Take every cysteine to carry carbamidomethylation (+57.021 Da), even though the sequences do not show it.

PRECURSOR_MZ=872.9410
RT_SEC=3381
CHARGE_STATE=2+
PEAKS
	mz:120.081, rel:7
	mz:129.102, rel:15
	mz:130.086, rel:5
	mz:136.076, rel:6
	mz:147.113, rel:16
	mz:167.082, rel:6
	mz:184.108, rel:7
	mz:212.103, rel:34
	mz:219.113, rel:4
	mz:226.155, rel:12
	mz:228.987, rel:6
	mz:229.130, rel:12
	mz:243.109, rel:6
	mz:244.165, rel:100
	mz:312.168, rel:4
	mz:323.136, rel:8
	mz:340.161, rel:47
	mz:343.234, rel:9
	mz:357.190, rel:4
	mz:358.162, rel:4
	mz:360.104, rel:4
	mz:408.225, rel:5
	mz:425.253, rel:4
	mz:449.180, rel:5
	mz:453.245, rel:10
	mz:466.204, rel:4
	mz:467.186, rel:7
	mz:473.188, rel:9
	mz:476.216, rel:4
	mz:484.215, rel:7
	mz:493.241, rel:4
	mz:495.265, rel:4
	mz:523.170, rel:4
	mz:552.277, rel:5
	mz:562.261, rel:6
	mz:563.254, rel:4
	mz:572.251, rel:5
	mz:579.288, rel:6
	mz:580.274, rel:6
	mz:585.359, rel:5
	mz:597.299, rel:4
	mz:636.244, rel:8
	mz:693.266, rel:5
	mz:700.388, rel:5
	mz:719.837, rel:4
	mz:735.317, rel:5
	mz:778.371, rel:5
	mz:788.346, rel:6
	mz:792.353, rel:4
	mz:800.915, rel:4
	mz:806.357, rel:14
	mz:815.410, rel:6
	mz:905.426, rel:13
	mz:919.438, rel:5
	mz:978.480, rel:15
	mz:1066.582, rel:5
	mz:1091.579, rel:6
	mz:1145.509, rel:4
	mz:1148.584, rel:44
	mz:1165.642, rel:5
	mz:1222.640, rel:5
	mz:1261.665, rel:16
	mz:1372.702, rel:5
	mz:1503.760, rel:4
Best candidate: GSPNQLGLYDDE[Methyl]VVPK (confidence 0.80); or GSPNQLGLYDD[Methyl]EVVPK (confidence 0.05)
Observed mass: 1743.867 Da
Marked peaks, taking the likeliest candidate:
129.102: y1-H2O
130.086: y1-NH3
136.076: immonium Y
147.113: y1
184.108: internal-PN-CO
212.103: internal-PN
226.155: y2-H2O
243.109: internal-NQ
244.165: y2
340.161: internal-PNQ
343.234: y3
358.162: internal-DE[Methyl]V
453.245: internal-PNQL
466.204: b5-H2O
467.186: b5-NH3
473.188: internal-DDE[Methyl]V
484.215: b5
579.288: b6-H2O
580.274: b6-NH3
585.359: y5
597.299: b6
700.388: y6
800.915: y14²⁺
815.410: y7
978.480: y8
1148.584: y10
1261.665: y11
1372.702: y12-NH3
1503.760: y13

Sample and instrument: Sample details: organism: Metallosphaera javensis; material: whole cells; treatment: none (host monoculture). The protease used was trypsin. Mass spectrometer Orbitrap Exploris 480, fragmentation HCD.